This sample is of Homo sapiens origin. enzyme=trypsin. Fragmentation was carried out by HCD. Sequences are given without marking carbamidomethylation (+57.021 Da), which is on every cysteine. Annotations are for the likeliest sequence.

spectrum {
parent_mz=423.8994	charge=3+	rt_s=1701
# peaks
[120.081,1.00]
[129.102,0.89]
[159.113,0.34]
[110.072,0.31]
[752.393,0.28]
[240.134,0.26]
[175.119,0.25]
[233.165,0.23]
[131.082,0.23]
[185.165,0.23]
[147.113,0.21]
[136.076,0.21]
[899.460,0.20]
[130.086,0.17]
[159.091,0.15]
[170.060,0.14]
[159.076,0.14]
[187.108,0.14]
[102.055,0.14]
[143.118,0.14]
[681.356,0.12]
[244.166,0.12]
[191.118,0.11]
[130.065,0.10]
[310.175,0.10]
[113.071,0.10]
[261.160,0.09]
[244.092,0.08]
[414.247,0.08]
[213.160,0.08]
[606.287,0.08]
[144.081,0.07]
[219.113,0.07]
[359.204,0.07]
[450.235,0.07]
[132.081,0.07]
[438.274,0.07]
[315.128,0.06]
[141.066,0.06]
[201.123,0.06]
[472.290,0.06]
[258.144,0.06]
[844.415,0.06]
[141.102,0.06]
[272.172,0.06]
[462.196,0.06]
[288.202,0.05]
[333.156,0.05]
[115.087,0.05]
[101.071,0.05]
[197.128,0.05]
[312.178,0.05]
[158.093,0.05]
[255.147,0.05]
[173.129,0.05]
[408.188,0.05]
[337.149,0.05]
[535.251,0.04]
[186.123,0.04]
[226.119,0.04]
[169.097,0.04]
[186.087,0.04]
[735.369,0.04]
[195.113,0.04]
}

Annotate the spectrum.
{"147.113": "y1 +K", "310.175": "y2 +Y", "438.274": "y3 +K", "681.356": "y5 +NE", "752.393": "y6 +A", "899.460": "y7 +F", "450.235": "y7^2", "159.076": "b2 +AS", "258.144": "b3 +V", "129.102": "y1-H2O", "130.086": "y1-NH3", "735.369": "y6-NH3", "141.066": "b2-H2O", "240.134": "b3-H2O", "131.082": "a2", "315.128": "int(ANE)", "333.156": "int(FAN)", "462.196": "int(FANE)", "535.251": "int(NEKY)", "102.055": "imm E", "120.081": "imm F", "136.076": "imm Y"}

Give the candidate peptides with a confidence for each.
{"ASVLFANEKYK": "near certain"}

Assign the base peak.
The annotation at m/z 120.081 is imm F, which stands for the immonium ion of phenylalanine.

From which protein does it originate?
Cell division cycle protein 27 homolog (CDC27, P30260), residues 710 to 720.

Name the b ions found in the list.
b2 and b3.